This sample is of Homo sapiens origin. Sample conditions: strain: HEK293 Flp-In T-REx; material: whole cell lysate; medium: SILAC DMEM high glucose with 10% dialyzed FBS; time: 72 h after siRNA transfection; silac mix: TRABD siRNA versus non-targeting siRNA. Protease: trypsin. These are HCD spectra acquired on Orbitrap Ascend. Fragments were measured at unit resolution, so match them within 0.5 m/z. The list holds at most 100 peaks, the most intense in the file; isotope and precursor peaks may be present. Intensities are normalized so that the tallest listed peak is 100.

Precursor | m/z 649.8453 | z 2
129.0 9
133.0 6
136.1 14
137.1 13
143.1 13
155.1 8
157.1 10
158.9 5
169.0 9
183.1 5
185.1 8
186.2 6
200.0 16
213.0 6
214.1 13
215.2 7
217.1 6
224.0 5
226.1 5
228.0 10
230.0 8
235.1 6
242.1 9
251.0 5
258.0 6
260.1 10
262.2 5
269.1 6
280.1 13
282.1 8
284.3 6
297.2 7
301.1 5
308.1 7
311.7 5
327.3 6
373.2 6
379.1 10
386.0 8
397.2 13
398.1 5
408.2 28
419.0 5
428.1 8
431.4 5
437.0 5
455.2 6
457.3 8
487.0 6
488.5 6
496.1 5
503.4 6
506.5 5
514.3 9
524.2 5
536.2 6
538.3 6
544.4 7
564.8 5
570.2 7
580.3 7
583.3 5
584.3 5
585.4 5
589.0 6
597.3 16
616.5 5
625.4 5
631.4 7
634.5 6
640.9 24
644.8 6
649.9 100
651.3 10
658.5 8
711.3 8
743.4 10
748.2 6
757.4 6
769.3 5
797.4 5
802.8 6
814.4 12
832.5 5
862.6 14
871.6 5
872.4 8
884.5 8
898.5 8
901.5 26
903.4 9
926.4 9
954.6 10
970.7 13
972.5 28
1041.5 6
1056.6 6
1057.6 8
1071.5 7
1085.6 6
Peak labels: 143.1 is b2, 155.1 is y1, 214.1 is b3, 327.3 is b4, 379.1 is y6++, 397.2 is y3, 580.3 is y5-NH3, 597.3 is y5, 640.9 is p-H2O++, 757.4 is y6, 797.4 is y7-NH3, 814.4 is y7, 884.5 is b10-H2O or y8-NH3, 901.5 is y8, 972.5 is y9, 1085.6 is y10
Putative peptide: AAALASGC(+57.02)TVEIK(+8.01)
Certainty: 99%
Mods: carbamidomethylation on C8 and a heavy SILAC label on K13
Calculated mass: 1297.6791 Da
Error: -2.4 ppm
Backbone bonds with an ion: 9 of 12
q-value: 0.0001
Protein match: Xaa-Arg dipeptidase (PM20D2, Q8IYS1)
Position in protein: 296-308
Protein's organism: Homo sapiens
Observed mass: 1297.676 Da
Residues whose order the peaks leave open: T9-V10, E11-I12